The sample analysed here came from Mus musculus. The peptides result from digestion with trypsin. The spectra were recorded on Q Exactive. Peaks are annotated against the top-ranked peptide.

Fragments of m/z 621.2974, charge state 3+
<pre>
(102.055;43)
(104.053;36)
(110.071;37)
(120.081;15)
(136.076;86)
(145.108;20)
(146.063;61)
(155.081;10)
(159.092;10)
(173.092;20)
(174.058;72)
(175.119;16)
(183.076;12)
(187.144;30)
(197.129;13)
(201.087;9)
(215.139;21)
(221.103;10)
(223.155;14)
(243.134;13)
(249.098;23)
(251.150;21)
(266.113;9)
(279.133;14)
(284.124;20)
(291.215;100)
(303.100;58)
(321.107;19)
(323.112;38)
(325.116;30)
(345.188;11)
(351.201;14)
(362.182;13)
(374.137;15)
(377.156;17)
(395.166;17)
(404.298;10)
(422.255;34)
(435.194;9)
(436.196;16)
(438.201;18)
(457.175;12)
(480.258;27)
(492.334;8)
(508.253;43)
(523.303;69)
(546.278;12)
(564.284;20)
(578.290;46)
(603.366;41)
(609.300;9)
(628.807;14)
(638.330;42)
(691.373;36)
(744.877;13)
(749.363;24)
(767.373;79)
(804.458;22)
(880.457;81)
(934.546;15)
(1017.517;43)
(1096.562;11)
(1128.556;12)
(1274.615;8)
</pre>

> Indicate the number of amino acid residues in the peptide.
Residues: 14.

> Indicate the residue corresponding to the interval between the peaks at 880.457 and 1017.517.
The difference is 137.060, which corresponds to histidine (H), residue mass 137.059.

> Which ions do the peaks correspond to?
291.215 is y1; 880.457 is y6; 767.373 is y5; 174.058 is b1; 523.303 is y3; 146.063 is a1; 303.100 is b2; 1017.517 is y7; 102.055 is Imm-E; 508.253 is internal-LEQH; 638.330 is y4; 110.071 is Imm-H; 104.053 is Imm-M; 422.255 is y2; 187.144 is internal-TL-28; 749.363 is y5-18; 215.139 is internal-TL; 251.150 is internal-HL; 564.284 is y8-18^2+; 173.092 is internal-AT; 145.108 is intact tag; 395.166 is internal-EQH; 377.156 is internal-EQH-18; 374.137 is b3; 223.155 is internal-HL-28; 628.807 is y9-18^2+; 243.134 is internal-LE; 744.877 is y11^2+; 197.129 is internal-TL-18; 457.175 is b4-18; 1128.556 is y8-17; 183.076 is internal-EA-18; 155.081 is internal-AT-18; 201.087 is internal-EA; 1274.615 is y9

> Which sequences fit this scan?
(ac)-MEATLEQHLEDTMK(itraq4) (confidence 0.99)

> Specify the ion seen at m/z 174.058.
Peak at m/z 174.058, assigned b1: the first residue (M), charge 1+.

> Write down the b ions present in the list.
b1, b2 and b3.